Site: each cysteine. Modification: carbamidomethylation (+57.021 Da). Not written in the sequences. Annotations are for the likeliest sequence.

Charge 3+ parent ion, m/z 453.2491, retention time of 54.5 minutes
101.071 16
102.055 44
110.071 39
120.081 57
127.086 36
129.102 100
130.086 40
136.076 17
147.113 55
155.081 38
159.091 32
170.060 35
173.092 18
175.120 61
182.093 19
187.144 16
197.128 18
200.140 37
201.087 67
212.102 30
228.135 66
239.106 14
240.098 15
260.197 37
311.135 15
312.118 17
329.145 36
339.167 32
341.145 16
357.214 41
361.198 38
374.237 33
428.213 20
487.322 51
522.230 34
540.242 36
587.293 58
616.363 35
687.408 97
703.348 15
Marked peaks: 101.071 a1 | 102.055 imm E | 129.102 y1-H2O | 130.086 y1-NH3 | 147.113 y1 | 182.093 b2-H2O | 260.197 y2 | 311.135 b3-H2O | 312.118 b3-NH3 | 329.145 b3 | 357.214 y3-NH3 | 374.237 y3 | 428.213 internal-AELN | 487.322 y4 | 540.242 b5-H2O | 616.363 y5 | 687.408 y6
Ranking:
* QAEQTLAELNIK (firm, 99%)
Error: +0.4 ppm; Matched intensity: 47%

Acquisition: Species of origin: Dreissena polymorpha. The study looks for immune proteins of the zebra mussel Dreissena polymorpha by exposing pooled hemolymph ex vivo for 4 h to the protozoan Cryptosporidium parvum or to RNA poly I:C (a virus mimic), against unexposed controls. Hemocytes and plasma were analysed separately by label-free shotgun proteomics, with five replicates per condition and compartment. enzyme=trypsin. Instrument: Q Exactive HF.